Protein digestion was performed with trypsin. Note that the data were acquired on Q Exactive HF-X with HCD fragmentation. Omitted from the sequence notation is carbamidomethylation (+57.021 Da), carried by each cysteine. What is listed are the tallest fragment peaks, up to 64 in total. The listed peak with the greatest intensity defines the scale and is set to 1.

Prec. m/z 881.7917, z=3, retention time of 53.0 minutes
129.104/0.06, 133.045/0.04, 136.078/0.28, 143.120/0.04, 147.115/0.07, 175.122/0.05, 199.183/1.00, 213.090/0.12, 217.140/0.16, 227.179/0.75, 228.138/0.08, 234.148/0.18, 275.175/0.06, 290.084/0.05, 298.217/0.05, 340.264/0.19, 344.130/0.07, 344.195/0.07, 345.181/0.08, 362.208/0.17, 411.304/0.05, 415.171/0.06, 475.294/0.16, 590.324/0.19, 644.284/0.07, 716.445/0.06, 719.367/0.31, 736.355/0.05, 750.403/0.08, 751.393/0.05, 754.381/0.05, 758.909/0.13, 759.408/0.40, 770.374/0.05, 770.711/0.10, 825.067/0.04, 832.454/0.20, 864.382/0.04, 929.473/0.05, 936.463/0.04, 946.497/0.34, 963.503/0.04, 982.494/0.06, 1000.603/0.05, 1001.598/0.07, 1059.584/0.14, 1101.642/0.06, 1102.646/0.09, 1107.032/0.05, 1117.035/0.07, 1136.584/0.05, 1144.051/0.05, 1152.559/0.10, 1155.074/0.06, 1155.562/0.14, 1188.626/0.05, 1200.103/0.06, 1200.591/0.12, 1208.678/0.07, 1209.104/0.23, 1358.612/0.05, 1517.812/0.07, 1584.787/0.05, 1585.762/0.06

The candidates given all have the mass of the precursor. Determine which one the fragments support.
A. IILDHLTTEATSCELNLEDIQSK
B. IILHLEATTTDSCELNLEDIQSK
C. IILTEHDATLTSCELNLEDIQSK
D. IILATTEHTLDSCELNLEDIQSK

Answer: D

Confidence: 0.99
Assigned peaks:
129.104  y1-H2O+
133.045  immonium C(cam)
147.115  y1+
199.183  a2+
227.179  b2+
228.138  LN internal
234.148  y2+
290.084  CE internal
298.217  ILA internal
340.264  b3+
344.195  y3-H2O+
345.181  y3-NH3+
362.208  y3+
411.304  b4+
475.294  y4+
590.324  y5+
719.367  y6+
832.454  y7+
929.473  y8-NH3+
946.497  y8+
1059.584  y9+
1117.035  y19++
1152.559  y20++
1188.626  y10+
1200.591  y21-NH3++
1208.678  b11+
1209.104  y21++
1584.787  b14+